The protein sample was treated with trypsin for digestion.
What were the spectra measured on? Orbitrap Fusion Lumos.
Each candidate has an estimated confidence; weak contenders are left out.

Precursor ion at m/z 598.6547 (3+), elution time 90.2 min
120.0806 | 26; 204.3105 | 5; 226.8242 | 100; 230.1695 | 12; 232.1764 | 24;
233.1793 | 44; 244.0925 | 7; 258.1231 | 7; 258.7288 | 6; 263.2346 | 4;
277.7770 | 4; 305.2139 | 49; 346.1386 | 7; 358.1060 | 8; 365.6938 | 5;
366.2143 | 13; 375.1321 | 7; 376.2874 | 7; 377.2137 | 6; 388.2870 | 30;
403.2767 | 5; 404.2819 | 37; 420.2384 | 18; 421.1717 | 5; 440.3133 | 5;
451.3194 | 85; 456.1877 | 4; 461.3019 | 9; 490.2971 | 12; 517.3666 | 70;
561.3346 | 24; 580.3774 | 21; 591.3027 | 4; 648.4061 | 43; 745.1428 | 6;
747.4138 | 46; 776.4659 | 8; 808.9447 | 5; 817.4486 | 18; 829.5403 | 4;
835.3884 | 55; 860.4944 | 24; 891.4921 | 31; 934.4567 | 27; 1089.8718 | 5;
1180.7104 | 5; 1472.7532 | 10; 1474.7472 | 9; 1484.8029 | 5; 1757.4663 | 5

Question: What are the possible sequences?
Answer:
1. (tmtpro)-DWNDVIWAITTR: 0.99

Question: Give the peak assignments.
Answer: {"cleaved tag": 305.2139, "y_6-17^2+": 365.6938, "y_3": 377.2137, "b_1": 420.2384, "y_4": 490.2971, "y_5": 561.3346, "y_6": 747.4138, "b_4": 835.3884, "y_7": 860.4944, "b_5": 934.4567}